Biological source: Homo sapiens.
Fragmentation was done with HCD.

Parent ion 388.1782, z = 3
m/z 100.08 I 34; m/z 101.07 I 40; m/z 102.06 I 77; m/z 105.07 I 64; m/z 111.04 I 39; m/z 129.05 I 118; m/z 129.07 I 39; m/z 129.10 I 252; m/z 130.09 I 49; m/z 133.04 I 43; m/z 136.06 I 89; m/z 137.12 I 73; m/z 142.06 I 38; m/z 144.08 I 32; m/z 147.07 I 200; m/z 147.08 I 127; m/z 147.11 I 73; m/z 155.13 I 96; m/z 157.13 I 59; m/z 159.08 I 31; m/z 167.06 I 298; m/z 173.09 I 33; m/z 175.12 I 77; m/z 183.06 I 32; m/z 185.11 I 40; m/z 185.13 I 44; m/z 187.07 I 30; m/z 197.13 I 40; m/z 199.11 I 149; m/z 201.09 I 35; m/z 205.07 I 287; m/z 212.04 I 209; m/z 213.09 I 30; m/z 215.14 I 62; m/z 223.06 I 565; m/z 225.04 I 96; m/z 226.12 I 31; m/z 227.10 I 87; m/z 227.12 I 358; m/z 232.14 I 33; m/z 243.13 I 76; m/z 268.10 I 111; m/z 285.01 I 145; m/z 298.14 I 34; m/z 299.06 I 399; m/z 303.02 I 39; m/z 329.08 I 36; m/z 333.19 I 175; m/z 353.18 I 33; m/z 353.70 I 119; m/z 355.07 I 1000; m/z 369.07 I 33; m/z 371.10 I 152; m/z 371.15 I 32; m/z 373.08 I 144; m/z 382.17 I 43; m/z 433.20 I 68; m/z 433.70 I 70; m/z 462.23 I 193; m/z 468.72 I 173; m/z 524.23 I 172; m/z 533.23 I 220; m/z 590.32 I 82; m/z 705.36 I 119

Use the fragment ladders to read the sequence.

Given a precursor m/z of 388.1782 and a charge of 3+, the neutral mass equals 1161.513 Da.

y-ion ladder, read starting at the C-terminus, from H2O plus a proton (19.018):
y1 175.12: +156.10 = R
y2 232.14: +57.02 = G
y3 333.19: +101.05 = T
y4 462.23: +129.04 = E
y5 590.32: +128.09 = K
y6 705.36: +115.04 = D
From: last y ion; to: whole peptide (MH+); difference: 457.16 = a stretch of undetermined residues

The b ladder begins at 1.007 (a proton) and is read from the N-terminus:
b2 227.10: +226.09 = a gap, perhaps E + P
b3 298.14: +71.04 = A

Between the cleavages of b 298.14 and y 705.36, by the precursor mass: 160.03 = C(+57.02)

That gives [gap 226.09]AC[Carbamidomethyl]DKETGR; these steps do not settle the rest.

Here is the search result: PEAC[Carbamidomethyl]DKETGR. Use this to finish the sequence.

PE weighs 226.095, for the gap of 226.09.
The whole peptide comes to 1161.508 Da, against 1161.513 measured.

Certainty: firm
Ions assigned: 175.12 (y1); 232.14 (y2); 333.19 (y3); 462.23 (y4); 590.32 (y5); 705.36 (y6); 353.18 (y6 2+); 433.20 (y7 2+); 468.72 (y8 2+); 533.23 (y9 2+); 227.10 (b2); 298.14 (b3); 524.23 (y9-H2O 2+); 199.11 (a2); 382.17 (precursor-H2O 3+); 102.06 (imm E); 133.04 (imm C(cam)); 433.70 (y7 2+ M+1)